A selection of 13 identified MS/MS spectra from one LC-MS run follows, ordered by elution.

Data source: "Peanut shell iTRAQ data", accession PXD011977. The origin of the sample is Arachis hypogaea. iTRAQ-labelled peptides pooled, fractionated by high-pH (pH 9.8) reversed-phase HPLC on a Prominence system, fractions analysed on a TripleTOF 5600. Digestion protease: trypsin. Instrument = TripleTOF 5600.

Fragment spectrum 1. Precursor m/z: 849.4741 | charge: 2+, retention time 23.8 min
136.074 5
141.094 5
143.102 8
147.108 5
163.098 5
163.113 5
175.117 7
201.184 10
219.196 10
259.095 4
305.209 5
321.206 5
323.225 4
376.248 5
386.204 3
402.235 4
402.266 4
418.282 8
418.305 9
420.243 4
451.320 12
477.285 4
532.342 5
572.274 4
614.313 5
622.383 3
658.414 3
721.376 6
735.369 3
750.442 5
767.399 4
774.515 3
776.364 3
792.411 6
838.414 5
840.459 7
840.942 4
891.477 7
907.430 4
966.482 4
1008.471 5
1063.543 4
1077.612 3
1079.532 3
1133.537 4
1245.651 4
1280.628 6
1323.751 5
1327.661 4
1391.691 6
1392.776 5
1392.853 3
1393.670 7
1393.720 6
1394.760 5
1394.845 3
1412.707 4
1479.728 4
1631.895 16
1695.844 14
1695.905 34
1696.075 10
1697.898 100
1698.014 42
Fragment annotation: 175.117 (y(1)+) | 838.414 (y(7)+) | 966.482 (y(8)+) | 1079.532 (y(9)+) | 1280.628 (y(11)+) | 418.305 (b(1)+) | 532.342 (b(2)+) | 840.459 (precursor-H2O++) | 840.942 (precursor-NH3++) | 136.074 (Imm-Y)
Likeliest peptide: [iTRAQ8plex]-LNSIQAYSDINR
Est. probability: 90%
Intensity explained: 11%
Bond coverage: 6 of 11

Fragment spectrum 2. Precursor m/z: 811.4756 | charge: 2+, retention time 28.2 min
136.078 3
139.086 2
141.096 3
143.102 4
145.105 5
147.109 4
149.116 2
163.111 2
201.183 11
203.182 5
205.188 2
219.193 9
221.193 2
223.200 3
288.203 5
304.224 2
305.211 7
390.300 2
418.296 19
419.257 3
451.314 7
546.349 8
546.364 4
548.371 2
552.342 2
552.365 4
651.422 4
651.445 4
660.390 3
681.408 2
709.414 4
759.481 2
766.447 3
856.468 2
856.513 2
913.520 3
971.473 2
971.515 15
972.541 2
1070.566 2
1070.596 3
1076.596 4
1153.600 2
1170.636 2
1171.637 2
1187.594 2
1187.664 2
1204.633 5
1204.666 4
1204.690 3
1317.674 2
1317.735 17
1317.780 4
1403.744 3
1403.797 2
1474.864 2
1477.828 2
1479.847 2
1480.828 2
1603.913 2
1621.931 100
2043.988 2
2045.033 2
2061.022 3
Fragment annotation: 451.314 (y(1)+) | 552.365 (y(2)+) | 651.445 (y(3)+) | 766.447 (y(4)+) | 913.520 (y(5)+) | 1076.596 (y(6)+) | 1204.666 (y(7)+) | 418.296 (b(1)+) | 546.349 (b(2)+) | 709.414 (b(3)+) | 971.515 (b(5)+) | 1070.596 (b(6)+) | 1171.637 (b(7)+) | 1153.600 (b(7)-H2O+) | 390.300 (a(1)+) | 1621.931 (precursor+) | 136.078 (Imm-Y) | 305.211 (tag ion)
Likeliest peptide: [iTRAQ8plex]-LQYFDVTK[iTRAQ8plex]
Est. probability: 99%
Intensity explained: 57%
Bond coverage: 7 of 7

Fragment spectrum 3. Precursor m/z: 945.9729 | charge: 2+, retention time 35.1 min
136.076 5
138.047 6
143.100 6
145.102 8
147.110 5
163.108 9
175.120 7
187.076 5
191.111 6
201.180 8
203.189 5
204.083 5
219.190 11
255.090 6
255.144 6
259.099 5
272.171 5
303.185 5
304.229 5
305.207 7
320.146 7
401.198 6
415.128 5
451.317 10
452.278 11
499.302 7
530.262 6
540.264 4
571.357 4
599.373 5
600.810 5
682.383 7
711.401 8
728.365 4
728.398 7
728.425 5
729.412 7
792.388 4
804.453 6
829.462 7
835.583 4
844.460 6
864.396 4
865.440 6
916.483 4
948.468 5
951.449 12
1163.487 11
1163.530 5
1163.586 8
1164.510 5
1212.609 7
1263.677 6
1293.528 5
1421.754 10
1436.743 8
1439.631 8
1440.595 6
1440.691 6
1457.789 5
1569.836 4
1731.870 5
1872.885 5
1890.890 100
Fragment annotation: 175.120 (y(1)+) | 272.171 (y(2)+) | 864.396 (y(8)+) | 951.449 (y(9)+) | 1163.530 (y(11)+) | 1439.631 (y(13)+) | 452.278 (b(1)+) | 728.398 (b(3)+) | 255.144 (y(2)-NH3+) | 571.357 (a(2)+)
Likeliest peptide: [iTRAQ8plex]-FFEPDSVMMGSSPR
Est. probability: 90%
Intensity explained: 14%
Bond coverage: 6 of 13
Source protein: Acetyltransferase (Ahy_A08g037925, A0A445BS63)
Position in protein: 377-390

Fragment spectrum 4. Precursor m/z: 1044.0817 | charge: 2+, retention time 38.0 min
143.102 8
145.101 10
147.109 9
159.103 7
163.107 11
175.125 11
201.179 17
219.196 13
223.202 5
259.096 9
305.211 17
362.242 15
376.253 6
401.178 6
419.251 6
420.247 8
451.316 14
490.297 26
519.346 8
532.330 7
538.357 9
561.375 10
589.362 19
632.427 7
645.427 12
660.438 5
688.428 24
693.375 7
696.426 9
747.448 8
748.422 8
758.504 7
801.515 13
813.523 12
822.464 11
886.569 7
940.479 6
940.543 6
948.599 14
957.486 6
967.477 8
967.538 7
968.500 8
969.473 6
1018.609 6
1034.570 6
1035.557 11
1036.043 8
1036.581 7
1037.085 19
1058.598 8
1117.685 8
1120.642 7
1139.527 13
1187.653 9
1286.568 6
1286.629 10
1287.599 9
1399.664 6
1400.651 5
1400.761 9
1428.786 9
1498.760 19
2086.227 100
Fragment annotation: 967.477 (y(8)+) | 1139.527 (y(10)+) | 1399.664 (y(12)+) | 1498.760 (y(13)+) | 490.297 (b(2)+) | 589.362 (b(3)+) | 688.428 (b(4)+) | 801.515 (b(5)+) | 948.599 (b(6)+) | 1120.642 (b(8)+) | 561.375 (a(3)+) | 660.438 (a(4)+) | 1035.557 (precursor-NH3++) | 305.211 (tag ion)
Likeliest peptide: [iTRAQ8plex]-GQVVLFGDSITEQSFR
Est. probability: 90%
Intensity explained: 27%
Bond coverage: 6 of 15
Source protein: SGNH hydrolase-type esterase domain-containing protein (Ahy_A01g001982, A0A445EQ54)
Position in protein: 3-18
Another precursor seems to contribute: [iTRAQ8plex]-TILDGTLVFDAANK[iTRAQ8plex]/2 at m/z 1043.63, with 451.316 (y(1)+) | 519.346 (b(2)+) | 632.427 (b(3)+) | 822.464 (y(5)+) | 1018.609 (b(7)+) | 1117.685 (b(8)+)

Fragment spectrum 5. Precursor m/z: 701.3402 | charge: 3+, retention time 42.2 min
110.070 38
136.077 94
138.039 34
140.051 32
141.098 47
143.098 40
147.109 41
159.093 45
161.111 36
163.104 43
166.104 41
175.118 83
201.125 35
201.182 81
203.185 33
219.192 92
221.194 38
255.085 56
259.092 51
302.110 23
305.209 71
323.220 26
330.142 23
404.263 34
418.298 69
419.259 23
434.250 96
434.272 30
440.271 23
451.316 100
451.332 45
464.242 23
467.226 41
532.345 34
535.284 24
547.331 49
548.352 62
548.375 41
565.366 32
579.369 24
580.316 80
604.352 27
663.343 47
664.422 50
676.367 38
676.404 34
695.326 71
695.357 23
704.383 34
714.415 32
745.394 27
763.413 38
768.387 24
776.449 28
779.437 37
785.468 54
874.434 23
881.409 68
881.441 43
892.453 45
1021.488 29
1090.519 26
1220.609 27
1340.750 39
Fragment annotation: 175.118 (y(1)+) | 467.226 (y(3)+) | 580.316 (y(4)+) | 695.326 (y(5)+) | 881.409 (y(6)+) | 434.250 (b(1)+) | 547.331 (b(2)+) | 676.367 (b(3)+) | 763.413 (b(4)+) | 892.453 (b(5)+) | 1021.488 (b(6)+) | 745.394 (b(4)-H2O+) | 874.434 (b(5)-H2O+) | 1090.519 (b(7)-H2O+) | 136.077 (Imm-Y) | 159.093 (Imm-W) | 305.209 (tag ion)
Likeliest peptide: [iTRAQ8plex]-ELESEESLWDLYER
Est. probability: 99%
Intensity explained: 33%
Bond coverage: 11 of 13

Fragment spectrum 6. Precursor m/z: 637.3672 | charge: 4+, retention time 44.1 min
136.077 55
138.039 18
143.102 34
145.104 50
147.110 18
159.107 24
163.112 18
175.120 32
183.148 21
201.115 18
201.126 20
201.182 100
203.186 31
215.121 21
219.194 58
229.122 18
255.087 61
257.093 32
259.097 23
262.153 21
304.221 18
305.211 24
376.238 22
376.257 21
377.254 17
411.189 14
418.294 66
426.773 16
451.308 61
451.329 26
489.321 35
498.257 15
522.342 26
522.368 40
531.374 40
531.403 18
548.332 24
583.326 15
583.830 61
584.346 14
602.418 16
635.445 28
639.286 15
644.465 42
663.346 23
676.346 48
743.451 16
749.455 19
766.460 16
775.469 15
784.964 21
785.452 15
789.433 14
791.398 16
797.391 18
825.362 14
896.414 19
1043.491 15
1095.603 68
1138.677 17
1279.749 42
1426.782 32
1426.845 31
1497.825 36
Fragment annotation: 635.445 (y(3)+) | 426.773 (b(2)++) | 583.830 (b(5)++) | 1279.749 (b(6)+) | 1497.825 (b(8)+) | 784.964 (b(9)++) | 305.211 (tag ion)
Likeliest peptide: [iTRAQ8plex]-K[iTRAQ8plex]DQDAIFAAIETIAK[iTRAQ8plex]
Est. probability: 90%
Intensity explained: 12%
Bond coverage: 6 of 14

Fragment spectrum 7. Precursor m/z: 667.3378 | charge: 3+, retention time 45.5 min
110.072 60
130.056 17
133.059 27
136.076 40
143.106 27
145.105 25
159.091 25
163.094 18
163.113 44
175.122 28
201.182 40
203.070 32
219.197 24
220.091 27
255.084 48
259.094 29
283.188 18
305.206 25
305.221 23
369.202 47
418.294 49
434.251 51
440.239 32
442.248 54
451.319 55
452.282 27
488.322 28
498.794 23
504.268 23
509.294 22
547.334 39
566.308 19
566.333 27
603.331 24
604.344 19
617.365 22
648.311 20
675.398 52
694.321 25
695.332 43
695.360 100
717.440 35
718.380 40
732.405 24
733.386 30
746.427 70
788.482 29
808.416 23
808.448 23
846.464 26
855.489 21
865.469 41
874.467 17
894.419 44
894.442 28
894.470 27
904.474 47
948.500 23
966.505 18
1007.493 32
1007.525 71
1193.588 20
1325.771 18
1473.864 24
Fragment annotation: 175.122 (y(1)+) | 694.321 (y(6)+) | 718.380 (y(13)++) | 434.251 (b(1)+) | 1193.588 (b(8)+)
Likeliest peptide: [iTRAQ8plex]-EMEDTIAVIPGFMSR
Est. probability: 90%
Intensity explained: 8%
Bond coverage: 5 of 14
Source protein: protein-serine/threonine phosphatase (Ahy_B03g066093, A0A445A3A8)
Position in protein: 105-119

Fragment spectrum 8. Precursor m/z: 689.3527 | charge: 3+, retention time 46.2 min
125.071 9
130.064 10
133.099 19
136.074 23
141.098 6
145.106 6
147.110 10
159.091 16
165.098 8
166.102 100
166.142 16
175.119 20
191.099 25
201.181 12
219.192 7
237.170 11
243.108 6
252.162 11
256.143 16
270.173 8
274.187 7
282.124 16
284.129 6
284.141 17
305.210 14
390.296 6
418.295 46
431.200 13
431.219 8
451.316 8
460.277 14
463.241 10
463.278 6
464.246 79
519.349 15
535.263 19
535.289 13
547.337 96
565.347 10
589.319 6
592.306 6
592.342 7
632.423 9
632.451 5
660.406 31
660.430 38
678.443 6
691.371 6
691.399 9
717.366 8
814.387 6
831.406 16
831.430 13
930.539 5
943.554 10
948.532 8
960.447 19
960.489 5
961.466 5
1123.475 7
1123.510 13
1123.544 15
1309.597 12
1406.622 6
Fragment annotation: 175.119 (y(1)+) | 274.187 (y(2)+) | 589.319 (y(4)+) | 717.366 (y(5)+) | 831.406 (y(6)+) | 960.447 (y(7)+) | 1123.510 (y(8)+) | 1309.597 (y(9)+) | 1406.622 (y(10)+) | 418.295 (b(1)+) | 547.337 (b(2)+) | 660.430 (b(3)+) | 943.554 (b(5)+) | 814.387 (y(6)-NH3+) | 390.296 (a(1)+) | 519.349 (a(2)+) | 632.423 (a(3)+) | 136.074 (Imm-Y) | 159.091 (Imm-W) | 305.210 (tag ion)
Likeliest peptide: [iTRAQ8plex]-LEIPWYENQEWVR
Est. probability: 99%
Intensity explained: 38%
Bond coverage: 11 of 12

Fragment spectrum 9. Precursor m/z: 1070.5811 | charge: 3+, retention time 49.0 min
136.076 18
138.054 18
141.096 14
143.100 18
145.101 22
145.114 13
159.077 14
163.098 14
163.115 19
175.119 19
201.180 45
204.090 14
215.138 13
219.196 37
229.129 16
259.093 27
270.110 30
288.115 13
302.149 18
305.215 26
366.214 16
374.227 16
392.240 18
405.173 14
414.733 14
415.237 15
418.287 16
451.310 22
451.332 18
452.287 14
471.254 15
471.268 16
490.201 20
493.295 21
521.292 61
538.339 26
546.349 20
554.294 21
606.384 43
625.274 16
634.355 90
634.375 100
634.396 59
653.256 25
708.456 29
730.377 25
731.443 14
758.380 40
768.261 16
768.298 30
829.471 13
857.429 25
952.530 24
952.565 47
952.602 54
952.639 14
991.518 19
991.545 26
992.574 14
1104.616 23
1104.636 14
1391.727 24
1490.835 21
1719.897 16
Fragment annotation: 451.310 (y(1)+) | 538.339 (y(2)+) | 708.456 (y(4)+) | 952.565 (y(6)+) | 392.240 (b(1)+) | 521.292 (b(2)+) | 634.375 (b(3)+) | 991.545 (b(6)+) | 1104.616 (b(7)+) | 1391.727 (b(10)+) | 634.396 (y(3)-NH3+) | 493.295 (a(2)+) | 606.384 (a(3)+) | 288.115 (TGE internal) | 302.149 (PFG internal) | 471.254 (IPPY internal) | 653.256 (PGDYGY internal) | 136.076 (Imm-Y)
Likeliest peptide: [iTRAQ8plex]-SEIPPYLTGEVPGDYGYDPFGLSK[iTRAQ8plex]
Est. probability: 90%
Intensity explained: 37%
Bond coverage: 10 of 23

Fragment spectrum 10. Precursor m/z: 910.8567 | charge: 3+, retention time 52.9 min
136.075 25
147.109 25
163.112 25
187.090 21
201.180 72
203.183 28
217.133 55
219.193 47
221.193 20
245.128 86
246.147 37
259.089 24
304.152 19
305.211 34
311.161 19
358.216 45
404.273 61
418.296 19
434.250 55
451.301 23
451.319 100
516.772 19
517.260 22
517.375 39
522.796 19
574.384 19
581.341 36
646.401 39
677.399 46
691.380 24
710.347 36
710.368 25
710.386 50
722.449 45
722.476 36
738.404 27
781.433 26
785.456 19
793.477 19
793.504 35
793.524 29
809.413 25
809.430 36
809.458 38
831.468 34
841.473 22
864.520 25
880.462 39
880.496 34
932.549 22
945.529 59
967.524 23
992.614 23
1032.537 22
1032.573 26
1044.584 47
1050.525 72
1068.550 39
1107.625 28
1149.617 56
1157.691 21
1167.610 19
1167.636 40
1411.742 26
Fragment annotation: 451.319 (y(1)+) | 722.476 (y(4)+) | 793.504 (y(5)+) | 992.614 (y(8)+) | 1107.625 (y(9)+) | 434.250 (b(1)+) | 710.368 (b(3)+) | 809.430 (b(4)+) | 880.462 (b(5)+) | 1068.550 (b(7)+) | 1167.610 (b(8)+) | 1411.742 (b(10)+) | 1050.525 (b(7)-H2O+) | 1149.617 (b(8)-H2O+) | 781.433 (a(4)+) | 305.211 (tag ion)
Likeliest peptide: [iTRAQ8plex]-EFEVASTVPFLVDGAAAGTLK[iTRAQ8plex]
Est. probability: 99%
Intensity explained: 29%
Bond coverage: 12 of 20
Source protein: Carboxypeptidase (Ahy_B08g094020, A0A444Y7W6)
Position in protein: 449-469

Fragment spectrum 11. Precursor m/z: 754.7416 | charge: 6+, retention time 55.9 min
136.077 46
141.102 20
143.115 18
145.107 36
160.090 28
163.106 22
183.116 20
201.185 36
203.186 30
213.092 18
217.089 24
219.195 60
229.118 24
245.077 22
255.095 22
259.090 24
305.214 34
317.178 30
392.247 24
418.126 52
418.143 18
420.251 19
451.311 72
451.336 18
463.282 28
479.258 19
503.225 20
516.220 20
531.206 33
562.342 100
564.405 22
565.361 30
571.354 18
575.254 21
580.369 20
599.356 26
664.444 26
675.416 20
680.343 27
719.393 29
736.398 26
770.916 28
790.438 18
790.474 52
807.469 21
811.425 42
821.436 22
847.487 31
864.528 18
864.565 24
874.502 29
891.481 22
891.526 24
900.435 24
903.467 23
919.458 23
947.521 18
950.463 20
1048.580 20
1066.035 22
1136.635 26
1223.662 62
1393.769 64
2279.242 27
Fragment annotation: 451.311 (y(1)+) | 580.369 (y(2)+) | 1136.635 (y(7)+) | 1223.662 (y(8)+) | 1393.769 (y(10)+) | 770.916 (y(11)++) | 821.436 (y(12)++) | 1066.035 (y(17)++) | 392.247 (b(1)+) | 463.282 (b(2)+) | 562.342 (b(3)+) | 790.474 (b(5)+) | 891.526 (b(6)+) | 305.214 (tag ion)
Likeliest peptide: [iTRAQ8plex]-SAVLDTISEGK[iTRAQ8plex]DEVNLIVSDSTTFGLSSESRPEK[iTRAQ8plex]
Est. probability: 90%
Intensity explained: 31%
Bond coverage: 13 of 33
Source protein: C2H2-type domain-containing protein (Ahy_B03g068745, A0A445AAQ1)
Position in protein: 262-295

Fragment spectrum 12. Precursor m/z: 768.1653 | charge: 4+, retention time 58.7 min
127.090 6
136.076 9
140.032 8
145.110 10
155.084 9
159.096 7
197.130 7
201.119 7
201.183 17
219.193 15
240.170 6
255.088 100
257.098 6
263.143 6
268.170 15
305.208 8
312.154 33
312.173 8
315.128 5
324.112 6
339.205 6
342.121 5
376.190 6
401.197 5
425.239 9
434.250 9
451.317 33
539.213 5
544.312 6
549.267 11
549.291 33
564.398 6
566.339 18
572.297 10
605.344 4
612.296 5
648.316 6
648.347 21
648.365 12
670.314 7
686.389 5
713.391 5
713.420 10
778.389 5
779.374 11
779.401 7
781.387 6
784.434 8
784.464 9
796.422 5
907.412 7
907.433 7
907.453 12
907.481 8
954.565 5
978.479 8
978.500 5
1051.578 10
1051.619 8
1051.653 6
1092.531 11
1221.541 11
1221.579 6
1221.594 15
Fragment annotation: 451.317 (y(1)+) | 566.339 (y(2)+) | 713.420 (y(3)+) | 784.464 (y(4)+) | 954.565 (y(6)+) | 1051.619 (y(7)+) | 434.250 (b(1)+) | 549.291 (b(2)+) | 648.347 (b(3)+) | 779.401 (b(4)+) | 907.453 (b(5)+) | 978.479 (b(6)+) | 1092.531 (b(7)+) | 1221.579 (b(8)+) | 312.154 (PVD internal) | 339.205 (PGLA internal) | 376.190 (DLF internal) | 425.239 (PVDL internal)
Likeliest peptide: [iTRAQ8plex]-EDVMQANEPVDLFLLPGLAFDK[iTRAQ8plex]
Est. probability: 99%
Intensity explained: 35%
Bond coverage: 14 of 21
Source protein: 5-formyltetrahydrofolate cyclo-ligase (Ahy_A05g025786, A0A445D9F7)
Position in protein: 138-159

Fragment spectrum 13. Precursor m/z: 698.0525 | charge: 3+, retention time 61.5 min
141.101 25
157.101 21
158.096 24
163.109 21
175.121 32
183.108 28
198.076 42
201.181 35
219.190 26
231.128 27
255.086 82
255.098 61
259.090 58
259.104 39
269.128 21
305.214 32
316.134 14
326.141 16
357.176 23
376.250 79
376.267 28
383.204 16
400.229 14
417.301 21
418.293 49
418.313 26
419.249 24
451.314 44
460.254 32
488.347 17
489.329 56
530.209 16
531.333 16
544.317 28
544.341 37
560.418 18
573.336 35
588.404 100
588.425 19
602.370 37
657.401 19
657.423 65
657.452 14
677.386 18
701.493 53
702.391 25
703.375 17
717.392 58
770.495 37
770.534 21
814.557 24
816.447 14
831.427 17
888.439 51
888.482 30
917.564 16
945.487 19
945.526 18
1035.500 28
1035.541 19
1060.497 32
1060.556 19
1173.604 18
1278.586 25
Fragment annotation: 175.121 (y(1)+) | 460.254 (y(4)+) | 573.336 (y(5)+) | 702.391 (y(6)+) | 831.427 (y(7)+) | 888.439 (y(8)+) | 1035.500 (y(9)+) | 1278.586 (y(11)+) | 418.293 (b(1)+) | 489.329 (b(2)+) | 588.404 (b(3)+) | 701.493 (b(4)+) | 814.557 (b(5)+) | 560.418 (a(3)+) | 357.176 (LNE internal) | 305.214 (tag ion)
Likeliest peptide: [iTRAQ8plex]-IAVILNEFGEEIGVER
Est. probability: 99%
Intensity explained: 30%
Bond coverage: 12 of 15